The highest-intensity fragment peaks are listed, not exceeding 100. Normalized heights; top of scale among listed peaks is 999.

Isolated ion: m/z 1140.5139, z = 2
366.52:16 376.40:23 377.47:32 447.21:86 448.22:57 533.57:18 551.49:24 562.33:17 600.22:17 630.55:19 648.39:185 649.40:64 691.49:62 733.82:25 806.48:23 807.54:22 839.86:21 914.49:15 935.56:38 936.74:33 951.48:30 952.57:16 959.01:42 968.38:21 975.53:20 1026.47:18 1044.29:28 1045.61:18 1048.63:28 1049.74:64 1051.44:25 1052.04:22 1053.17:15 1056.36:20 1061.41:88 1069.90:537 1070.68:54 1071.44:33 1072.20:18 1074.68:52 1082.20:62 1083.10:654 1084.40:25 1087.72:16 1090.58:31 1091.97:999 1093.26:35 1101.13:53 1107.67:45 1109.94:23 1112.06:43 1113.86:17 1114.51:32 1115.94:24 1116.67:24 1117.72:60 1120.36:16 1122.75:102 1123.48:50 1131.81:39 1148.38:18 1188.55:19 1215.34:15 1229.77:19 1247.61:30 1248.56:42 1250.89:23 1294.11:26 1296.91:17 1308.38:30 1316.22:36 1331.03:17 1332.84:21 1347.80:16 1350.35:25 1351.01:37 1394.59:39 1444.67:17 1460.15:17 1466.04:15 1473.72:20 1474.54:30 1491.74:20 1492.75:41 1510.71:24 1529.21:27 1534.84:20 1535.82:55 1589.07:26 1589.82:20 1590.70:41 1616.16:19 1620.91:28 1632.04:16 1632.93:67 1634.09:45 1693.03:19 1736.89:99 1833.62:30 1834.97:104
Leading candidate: (+229.16)-ESSDSTNTT(+79.97)IEDEDAK(+229.16)
Confidence: probable
Alternative assignments: (+229.16)-ESSDS(+79.97)TNTTIEDEDAK(+229.16) (unlikely)
Same sequence; the site is what is uncertain.
Elemental formula: C83[13C]8H149N20[15N]2O43P
Calculated monoisotopic mass: 2279.0096 Da
Precursor mass error: +1.6 ppm
Bonds covered: 9 of 15
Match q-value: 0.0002
Source protein: Calcium/calmodulin-dependent protein kinase type II subunit beta (Camk2b, P28652)
Protein positions: 393-408
Taxon: Mus musculus
Precursor neutral mass: 2279.013 Da
Order taken from the database: E1-S2, S3-D4, S5-T8, E13-D14
Peak annotations (first sequence): y1 (376.40), y2 (447.21), y4 (691.49), y5 (806.48), y6 (935.56), y7 (1048.63), y12 (1632.93), y14 (1834.97), b4 (648.39), b8 (1051.44), b11 (1474.54), b12 (1589.82), b14 (1833.62), y12-H3PO4 (1534.84), y14-H3PO4 (1736.89), b10-H3PO4 (1247.61), b12-H3PO4 (1491.74), b13-H3PO4 (1620.91), precursor-H3PO4^2+ (1091.97), b4 13C (649.40), y12 13C (1634.09)

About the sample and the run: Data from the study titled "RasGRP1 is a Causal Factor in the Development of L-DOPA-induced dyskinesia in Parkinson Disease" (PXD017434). The sample under study is from Mus musculus. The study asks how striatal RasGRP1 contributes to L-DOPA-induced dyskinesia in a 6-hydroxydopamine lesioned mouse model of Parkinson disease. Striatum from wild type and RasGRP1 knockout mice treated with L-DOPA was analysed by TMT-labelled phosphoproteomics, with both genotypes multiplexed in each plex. Experimental condition: material: striatum; treatment: L-DOPA; extract: phosphopeptide enrichment (Fe-NTA). Proteins were digested with trypsin. How were the spectra acquired? On Orbitrap Fusion, using CID. MS2 resolution: low (0.5 m/z tolerance).